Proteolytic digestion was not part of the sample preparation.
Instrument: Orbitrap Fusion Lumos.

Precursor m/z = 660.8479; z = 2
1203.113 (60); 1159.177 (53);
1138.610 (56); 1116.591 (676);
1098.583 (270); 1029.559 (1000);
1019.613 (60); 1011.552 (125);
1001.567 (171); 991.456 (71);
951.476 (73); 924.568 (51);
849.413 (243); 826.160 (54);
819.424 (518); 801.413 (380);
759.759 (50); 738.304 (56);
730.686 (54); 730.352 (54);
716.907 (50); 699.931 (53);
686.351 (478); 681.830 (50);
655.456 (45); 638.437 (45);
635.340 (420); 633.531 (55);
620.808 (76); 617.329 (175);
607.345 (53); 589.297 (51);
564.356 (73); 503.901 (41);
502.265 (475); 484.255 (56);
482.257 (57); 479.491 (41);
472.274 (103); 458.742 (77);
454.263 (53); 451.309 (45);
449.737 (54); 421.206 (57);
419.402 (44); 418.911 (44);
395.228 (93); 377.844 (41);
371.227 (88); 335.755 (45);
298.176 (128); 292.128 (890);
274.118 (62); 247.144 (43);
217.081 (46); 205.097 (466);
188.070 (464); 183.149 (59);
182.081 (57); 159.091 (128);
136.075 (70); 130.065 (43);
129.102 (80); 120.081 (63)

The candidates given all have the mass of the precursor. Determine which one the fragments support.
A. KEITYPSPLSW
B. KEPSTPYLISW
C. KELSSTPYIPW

The answer is A, KEITYPSPLSW. b and y ions with a match: 13 for A, 5 for B and 3 for C.

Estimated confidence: 99%
Interpreted peaks:
imm. Y	136.075
imm. W	159.091
y1	205.097
y2-18	274.118
y2	292.128
internal SPL	298.176
b3	371.227
internal PSPL	395.228
b8-18^2	449.737
b4-18	454.263
b8^2	458.742
b4	472.274
internal PSPLS	482.257
y4-18	484.255
y4	502.265
y5	589.297
a5	607.345
b5-18	617.329
b5	635.340
y6	686.351
b7-18	801.413
b7	819.424
y7	849.413
a9	1001.567
b9-18	1011.552
b9	1029.559
b10-18	1098.583
b10	1116.591